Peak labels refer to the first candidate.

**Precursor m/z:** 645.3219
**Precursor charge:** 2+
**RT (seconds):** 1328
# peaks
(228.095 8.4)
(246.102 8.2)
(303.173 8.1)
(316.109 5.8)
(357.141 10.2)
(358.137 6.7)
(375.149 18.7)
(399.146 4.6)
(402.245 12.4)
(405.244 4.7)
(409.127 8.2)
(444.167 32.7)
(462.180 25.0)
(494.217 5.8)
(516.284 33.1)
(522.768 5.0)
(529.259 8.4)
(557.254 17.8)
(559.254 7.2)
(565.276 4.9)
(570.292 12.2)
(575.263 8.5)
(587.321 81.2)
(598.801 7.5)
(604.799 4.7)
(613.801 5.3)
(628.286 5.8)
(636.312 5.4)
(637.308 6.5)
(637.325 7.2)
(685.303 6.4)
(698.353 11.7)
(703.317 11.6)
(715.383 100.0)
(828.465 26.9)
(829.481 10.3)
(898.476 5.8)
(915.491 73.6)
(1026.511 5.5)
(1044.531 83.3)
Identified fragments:
303.17 y(2)
402.25 y(3)
516.28 y(4)
587.32 y(5)
715.38 y(6)
828.47 y(7)
915.49 y(8)
1044.53 y(9)
522.77 y(9)++
246.10 b(2)
375.15 b(3)
462.18 b(4)
575.26 b(5)
703.32 b(6)
570.29 y(5)-NH3
698.35 y(6)-NH3
898.48 y(8)-NH3
1026.51 y(9)-H2O
228.10 b(2)-H2O
357.14 b(3)-H2O
444.17 b(4)-H2O
557.25 b(5)-H2O
685.30 b(6)-H2O
636.31 precursor-H2O++
Rank 1: (+57.02)-STESLQANVQR, probability 0.75

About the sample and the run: Sample: Homo sapiens. Experimental condition: strain: FreeStyle 293-F; material: cells; treatment: GIP (1-42); dose: 1 µM; time: 10 min. The sample was digested using trypsin.